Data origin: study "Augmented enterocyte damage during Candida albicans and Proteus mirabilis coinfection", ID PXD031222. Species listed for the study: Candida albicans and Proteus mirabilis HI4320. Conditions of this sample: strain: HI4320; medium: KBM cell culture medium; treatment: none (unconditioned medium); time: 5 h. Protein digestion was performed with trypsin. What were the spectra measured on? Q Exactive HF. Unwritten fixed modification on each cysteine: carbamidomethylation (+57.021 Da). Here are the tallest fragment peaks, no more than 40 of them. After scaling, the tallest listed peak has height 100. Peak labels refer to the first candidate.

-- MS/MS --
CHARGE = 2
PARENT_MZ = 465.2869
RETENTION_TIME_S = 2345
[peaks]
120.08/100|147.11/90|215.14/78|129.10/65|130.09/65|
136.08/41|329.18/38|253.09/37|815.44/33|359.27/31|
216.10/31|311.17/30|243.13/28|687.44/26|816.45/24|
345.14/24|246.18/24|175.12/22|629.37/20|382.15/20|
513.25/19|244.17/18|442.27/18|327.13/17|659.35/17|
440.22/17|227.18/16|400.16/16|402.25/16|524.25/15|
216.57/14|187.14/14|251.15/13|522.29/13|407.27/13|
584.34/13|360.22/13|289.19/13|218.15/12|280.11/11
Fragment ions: [(147.11, "y1"), (246.18, "y2"), (359.27, "y3"), (687.44, "y6"), (243.13, "b2"), (129.10, "y1-H2O"), (130.09, "y1-NH3"), (440.22, "b4-H2O"), (215.14, "a2"), (329.18, "a3"), (327.13, "int ENT-H2O"), (345.14, "int ENT"), (442.27, "int NTIL")]
Top candidate: LENTILVK
How sure: confident, 98%
Mods: none
Bond coverage: 4 of 7
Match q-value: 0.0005
Precursor neutral mass: 928.559 Da
Probable co-eluting peptide: GTLHDFLK, charge 2, m/z 465.76; its peaks: y3 407.27, y4 522.29, b5 524.25, y5 659.35